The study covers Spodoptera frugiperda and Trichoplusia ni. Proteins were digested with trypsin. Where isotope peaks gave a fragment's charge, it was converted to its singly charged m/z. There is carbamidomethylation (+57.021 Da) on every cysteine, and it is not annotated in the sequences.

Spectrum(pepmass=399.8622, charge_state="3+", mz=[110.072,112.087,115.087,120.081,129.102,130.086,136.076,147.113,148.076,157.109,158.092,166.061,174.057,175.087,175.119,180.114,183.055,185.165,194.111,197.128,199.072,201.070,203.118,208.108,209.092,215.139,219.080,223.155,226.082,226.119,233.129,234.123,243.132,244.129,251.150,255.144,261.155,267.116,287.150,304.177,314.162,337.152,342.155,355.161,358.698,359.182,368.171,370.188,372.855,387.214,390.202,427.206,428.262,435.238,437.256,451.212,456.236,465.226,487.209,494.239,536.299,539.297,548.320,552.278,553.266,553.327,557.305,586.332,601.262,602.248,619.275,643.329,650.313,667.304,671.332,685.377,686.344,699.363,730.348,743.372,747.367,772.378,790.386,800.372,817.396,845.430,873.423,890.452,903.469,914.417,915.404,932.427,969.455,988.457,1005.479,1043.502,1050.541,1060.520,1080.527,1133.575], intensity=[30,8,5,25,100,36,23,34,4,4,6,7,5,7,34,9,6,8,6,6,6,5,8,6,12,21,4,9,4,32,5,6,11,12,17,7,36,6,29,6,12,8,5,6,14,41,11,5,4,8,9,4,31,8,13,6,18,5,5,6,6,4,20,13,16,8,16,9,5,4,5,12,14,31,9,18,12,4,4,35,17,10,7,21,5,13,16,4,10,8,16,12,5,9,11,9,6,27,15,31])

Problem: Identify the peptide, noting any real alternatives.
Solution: M[+15.9949]FRPPYENK
Probability correct: 99%

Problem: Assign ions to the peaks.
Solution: {"112.087": "Imm-R-NH3", "120.081": "Imm-F", "129.102": "y1-H2O", "130.086": "y1-NH3", "136.076": "Imm-Y", "147.113": "y1", "244.129": "y2-NH3", "261.155": "y2", "267.116": "a2", "387.214": "b3-CH4SO", "390.202": "y3", "451.212": "b3", "553.266": "y4", "601.262": "internal PPYEN", "650.313": "y5", "730.348": "y6-NH3", "747.367": "y6", "873.423": "b7-CH4SO", "903.469": "y7", "1050.541": "y8"}

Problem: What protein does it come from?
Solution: DNA damage-binding protein 1 (SFRICE_013904, A0A2H1WKD0, Spodoptera frugiperda), residues 583 to 591; the same sequence is also encoded elsewhere (other genes: 2).

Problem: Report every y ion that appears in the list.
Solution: y1, y2, y3, y4, y5, y6, y7 and y8.

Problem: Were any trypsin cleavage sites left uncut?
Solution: None were missed.